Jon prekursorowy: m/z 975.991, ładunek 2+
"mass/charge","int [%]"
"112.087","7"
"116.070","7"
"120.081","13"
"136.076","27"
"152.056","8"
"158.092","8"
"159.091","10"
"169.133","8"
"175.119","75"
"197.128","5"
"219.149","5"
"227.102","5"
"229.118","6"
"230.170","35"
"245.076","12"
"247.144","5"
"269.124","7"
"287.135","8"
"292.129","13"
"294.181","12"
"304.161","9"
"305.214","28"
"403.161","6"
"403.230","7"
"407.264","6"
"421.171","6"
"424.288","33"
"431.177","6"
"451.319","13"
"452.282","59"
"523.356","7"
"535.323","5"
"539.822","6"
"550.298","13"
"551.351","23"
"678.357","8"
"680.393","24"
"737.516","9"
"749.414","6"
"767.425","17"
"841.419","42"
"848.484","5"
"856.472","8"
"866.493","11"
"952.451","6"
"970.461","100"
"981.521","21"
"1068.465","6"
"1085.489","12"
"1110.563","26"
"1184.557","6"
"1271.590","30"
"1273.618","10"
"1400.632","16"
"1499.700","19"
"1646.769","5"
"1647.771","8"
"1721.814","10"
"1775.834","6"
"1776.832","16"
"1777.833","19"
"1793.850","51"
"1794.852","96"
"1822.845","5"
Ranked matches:
* [TMTpro]-FVESVDEYQFVER | confident, 99%
Modifications: a TMTpro tag on the N-terminus
Share of listed intensity explained: 67%
Bonds covered: 12 of 12
Explained peaks: 112.09 -> imm. R-NH3; 120.08 -> imm. F; 136.08 -> imm. Y; 158.09 -> y1-NH3+; 175.12 -> y1+; 219.15 -> internal FV-CO; 229.12 -> internal VE; 245.08 -> internal DE; 247.14 -> internal FV; 287.14 -> y2-NH3+; 292.13 -> internal YQ; 304.16 -> y2+; 305.21 -> tag ion; 403.16 -> internal EYQ-H2O; 403.23 -> y3+; 421.17 -> internal EYQ; 424.29 -> a1+; 431.18 -> internal ESVD; 452.28 -> b1+; 523.36 -> a2+; 550.30 -> y4+; 551.35 -> b2+; 678.36 -> y5+; 680.39 -> b3+; 749.41 -> b4-H2O+; 767.43 -> b4+; 841.42 -> y6+; 848.48 -> b5-H2O+; 866.49 -> b5+; 952.45 -> y7-H2O+; 970.46 -> y7+; 981.52 -> b6+; 1068.47 -> y8-NH3+; 1085.49 -> y8+; 1110.56 -> b7+; 1184.56 -> y9+; 1271.59 -> y10+; 1273.62 -> b8+; 1400.63 -> y11+; 1499.70 -> y12+

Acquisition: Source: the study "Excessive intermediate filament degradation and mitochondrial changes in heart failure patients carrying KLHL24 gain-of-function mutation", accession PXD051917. Species sampled: Homo sapiens. The digest was prepared with trypsin. Recorded with HCD fragmentation (instrument: Orbitrap Exploris 480).